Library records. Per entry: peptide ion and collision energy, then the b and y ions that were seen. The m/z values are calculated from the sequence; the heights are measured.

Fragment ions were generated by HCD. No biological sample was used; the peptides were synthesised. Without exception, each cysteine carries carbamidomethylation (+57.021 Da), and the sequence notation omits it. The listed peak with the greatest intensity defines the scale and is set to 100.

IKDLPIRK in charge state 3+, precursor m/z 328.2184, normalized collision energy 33
• 513.351 — 100 <y4>
• 626.435 — 42 <y5>
• 741.462 — 39 <y6>
• 416.298 — 28 <y3>
• 257.179 — 24 <y4^2>
• 147.113 — 23 <y1>
• 303.214 — 14 <y2>
• 357.213 — 14 <b3>
• 435.282 — 6 <y7^2>
• 371.235 — 5 <y6^2>
• 242.186 — 3 <b2>
• 313.721 — 2 <y5^2>
• 470.297 — 2 <b4>

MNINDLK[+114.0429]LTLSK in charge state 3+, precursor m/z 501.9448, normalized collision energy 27
• 561.361 — 100 <y5>
• 686.893 — 64 <y11^2>
• 629.872 — 62 <y10^2>
• 448.277 — 55 <y4>
• 246.091 — 48 <b2>
• 803.499 — 37 <y6>
• 573.330 — 35 <y9^2>
• 234.145 — 34 <y2>
• 588.245 — 29 <b5>
• 402.253 — 25 <y6^2>
• 347.229 — 23 <y3>
• 458.795 — 23 <y7^2>
• 1145.652 — 23 <y9>
• 147.113 — 13 <y1>
• 701.329 — 13 <b6>
• 1031.609 — 13 <y8>
• 359.175 — 10 <b3>
• 516.308 — 10 <y8^2>
• 916.583 — 6 <y7>
• 943.467 — 4 <b7>
• 472.237 — 3 <b7^2>
• 473.218 — 3 <b4>
• 281.184 — 2 <y5^2>
• 579.303 — 2 <b9^2>
• 1056.551 — 1 <b8>
• 1157.598 — 1 <b9>

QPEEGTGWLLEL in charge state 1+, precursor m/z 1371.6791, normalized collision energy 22
• 1240.584 — 100 <b11>
• 1111.542 — 96 <b10>
• 998.458 — 76 <b9>
• 885.374 — 50 <b8>
• 888.483 — 30 <y8>
• 1146.568 — 19 <y10>
• 673.392 — 15 <y5>
• 1017.525 — 15 <y9>
• 831.461 — 13 <y7>
• 730.413 — 11 <y6>
• 374.229 — 9 <y3>

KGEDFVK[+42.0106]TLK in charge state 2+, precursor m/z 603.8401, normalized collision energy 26
• 1078.578 — 100 <y9>
• 777.487 — 34 <y6>
• 147.113 — 23 <y1>
• 947.483 — 23 <b8>
• 430.193 — 22 <b4>
• 1060.567 — 22 <b9>
• 531.350 — 17 <y4>
• 892.514 — 16 <y7>
• 1021.556 — 15 <y8>
• 361.245 — 14 <y3>
• 260.197 — 12 <y2>
• 846.436 — 12 <b7>
• 630.419 — 11 <y5>
• 474.245 — 9 <b8^2>
• 676.330 — 9 <b6>
• 315.166 — 7 <b3>
• 423.721 — 6 <b7^2>
• 186.124 — 5 <b2>
• 577.262 — 3 <b5>
• 539.793 — 2 <y9^2>

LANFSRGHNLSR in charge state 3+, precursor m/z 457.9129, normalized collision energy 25
• 594.305 — 100 <y10^2>
• 629.824 — 63 <y11^2>
• 537.284 — 17 <y9^2>
• 185.128 — 12 <b2>
• 463.749 — 10 <y8^2>
• 489.278 — 3 <y4>
• 299.171 — 2 <b3>
• 442.230 — 2 <b8^2>
• 175.119 — 1 <y1>
• 375.235 — 1 <y3>

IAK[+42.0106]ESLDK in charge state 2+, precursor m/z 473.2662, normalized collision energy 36
• 832.441 — 100 <y7>
• 462.256 — 59 <y4>
• 761.404 — 57 <y6>
• 591.298 — 53 <y5>
• 147.113 — 43 <y1>
• 262.140 — 42 <y2>
• 185.128 — 23 <b2>
• 375.224 — 20 <y3>
• 355.234 — 18 <b3>
• 381.206 — 3 <y6^2>

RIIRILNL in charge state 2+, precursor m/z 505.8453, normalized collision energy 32
• 854.582 — 100 <y7>
• 246.145 — 80 <y2>
• 440.298 — 80 <b7^2>
• 741.498 — 80 <y6>
• 270.192 — 74 <b2>
• 383.277 — 63 <b3>
• 132.102 — 44 <y1>
• 628.414 — 17 <y5>
• 326.734 — 11 <b5^2>
• 539.378 — 11 <b4>

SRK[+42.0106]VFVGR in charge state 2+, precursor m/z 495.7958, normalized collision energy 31
• 747.451 — 100 <y6>
• 478.277 — 87 <y4>
• 175.119 — 72 <y1>
• 577.346 — 58 <y5>
• 816.473 — 54 <b7>
• 660.383 — 52 <b5>
• 759.451 — 49 <b6>
• 232.140 — 29 <y2>
• 513.314 — 29 <b4>
• 244.140 — 25 <b2>
• 331.209 — 22 <y3>
• 374.229 — 13 <y6^2>
• 452.280 — 12 <y7^2>
• 257.161 — 11 <b4^2>
• 330.695 — 6 <b5^2>
• 414.246 — 6 <b3>

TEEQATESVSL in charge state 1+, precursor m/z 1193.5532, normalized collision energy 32
• 559.236 — 100 <b5>
• 231.098 — 98 <b2>
• 360.140 — 85 <b3>
• 488.199 — 70 <b4>
• 660.284 — 28 <b6>
• 789.326 — 13 <b7>
• 876.358 — 13 <b8>

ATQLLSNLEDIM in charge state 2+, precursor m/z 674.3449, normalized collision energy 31
• 150.058 — 100 <y1>
• 414.235 — 55 <b4>
• 527.319 — 40 <b5>
• 301.151 — 33 <b3>
• 841.478 — 28 <b8>
• 263.142 — 27 <y2>
• 1085.547 — 22 <b10>
• 728.394 — 16 <b7>
• 173.092 — 10 <b2>
• 507.212 — 8 <y4>
• 614.351 — 8 <b6>

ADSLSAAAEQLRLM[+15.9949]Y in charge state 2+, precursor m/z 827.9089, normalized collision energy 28
• 1039.524 — 100 <y8>
• 1110.561 — 92 <y9>
• 598.302 — 76 <y4>
• 1268.630 — 70 <y11>
• 968.487 — 67 <y7>
• 274.103 — 60 <b3>
• 1181.598 — 54 <y10>
• 839.444 — 43 <y6>
• 711.386 — 39 <y5>
• 329.117 — 27 <y2>
• 545.257 — 23 <b6>
• 1213.617 — 23 <b12>
• 616.294 — 22 <b7>
• 442.201 — 19 <y3>
• 474.219 — 19 <b5>
• 387.187 — 14 <b4>
• 1326.701 — 14 <b13>
• 187.071 — 12 <b2>
• 687.331 — 11 <b8>
• 607.312 — 8 <b12^2>
• 816.373 — 6 <b9>
• 1057.516 — 6 <b11>
• 944.432 — 5 <b10>
• 737.372 — 4 <b14^2>
• 663.854 — 3 <b13^2>
• 691.361 — 3 <y12^2>
• 182.081 — 2 <y1>
• 634.819 — 2 <y11^2>
• 734.877 — 2 <y13^2>
• 1381.714 — 2 <y12>
• 1468.746 — 1 <y13>

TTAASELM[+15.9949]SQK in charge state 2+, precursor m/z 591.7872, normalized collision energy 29
• 980.472 — 100 <y9>
• 838.398 — 84 <y7>
• 909.435 — 66 <y8>
• 203.103 — 45 <b2>
• 622.323 — 24 <y5>
• 751.365 — 22 <y6>
• 274.140 — 21 <b3>
• 509.239 — 17 <y4>
• 362.203 — 15 <y3>
• 345.177 — 11 <b4>
• 419.702 — 6 <y7^2>
• 147.113 — 5 <y1>
• 1081.519 — 4 <y10>
• 455.221 — 3 <y8^2>
• 490.740 — 3 <y9^2>
• 541.263 — 3 <y10^2>
• 821.371 — 3 <b8>
• 275.171 — 2 <y2>
• 432.209 — 1 <b5>
• 674.336 — 1 <b7>

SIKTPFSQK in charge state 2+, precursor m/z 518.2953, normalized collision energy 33
• 606.325 — 100 <y5>
• 707.372 — 65 <y6>
• 835.467 — 57 <y7>
• 418.237 — 25 <y7^2>
• 362.203 — 22 <y3>
• 147.113 — 19 <y1>
• 430.266 — 19 <b4>
• 509.272 — 14 <y4>
• 201.123 — 12 <b2>
• 275.171 — 5 <y2>
• 303.666 — 4 <y5^2>
• 329.218 — 4 <b3>
• 474.779 — 3 <y8^2>
• 674.387 — 1 <b6>
• 761.419 — 1 <b7>